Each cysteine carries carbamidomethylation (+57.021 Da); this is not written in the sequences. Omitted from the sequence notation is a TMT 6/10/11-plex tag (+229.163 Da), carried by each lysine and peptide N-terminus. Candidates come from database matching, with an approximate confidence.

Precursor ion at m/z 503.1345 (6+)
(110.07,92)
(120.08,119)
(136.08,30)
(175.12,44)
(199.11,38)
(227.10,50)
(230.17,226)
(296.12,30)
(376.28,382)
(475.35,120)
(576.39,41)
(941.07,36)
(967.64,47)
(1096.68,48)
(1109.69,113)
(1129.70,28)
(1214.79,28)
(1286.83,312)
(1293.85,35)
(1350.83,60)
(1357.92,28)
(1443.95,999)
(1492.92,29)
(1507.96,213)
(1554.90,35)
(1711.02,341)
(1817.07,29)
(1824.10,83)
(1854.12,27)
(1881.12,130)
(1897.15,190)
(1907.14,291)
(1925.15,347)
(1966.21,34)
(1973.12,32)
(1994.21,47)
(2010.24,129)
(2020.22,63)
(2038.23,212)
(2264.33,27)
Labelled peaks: whole tag = 230.17, y1 = 376.28, y2 = 475.35, y3 = 576.39, b6 = 1109.69, b9 = 1711.02, b10 = 1824.10, a11 = 1897.15, b11-H2O = 1907.14, b11 = 1925.15, a12 = 2010.24, b12-H2O = 2020.22, b12 = 2038.23, b14 = 2264.33
Proposed peptides:
1) GRPPKDEKDLTIPESSTVK, near certain
PTMs: only the fixed ones | Chemical formula: C122[13C]16H233N29[15N]4O40 | Calculated monoisotopic mass: 3012.7631 Da | Precursor mass error: +0.1 ppm | Matched intensity: 50% | Backbone bonds with an ion: 9 of 18 | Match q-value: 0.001 | Protein: Cytokine-like nuclear factor N-PAC (GLYR1, Q49A26) | Taxon: Homo sapiens

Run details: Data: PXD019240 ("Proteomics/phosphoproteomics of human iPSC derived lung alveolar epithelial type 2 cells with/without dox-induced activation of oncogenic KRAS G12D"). Sample from Homo sapiens. Sample details: strain: iPSC line with NKX2-1 GFP and SFTPC tdTomato reporters; material: iPSC-derived alveolar epithelial type 2 cells; genotype: doxycycline-inducible KRAS G12D in AAVS1; extract: whole proteome; tmt mix: doxycycline vs vehicle. Digestion protease: trypsin. The mass spectrometer was Q Exactive HF-X. Fragment peaks have been charge-reduced to 1+ wherever their charge could be determined.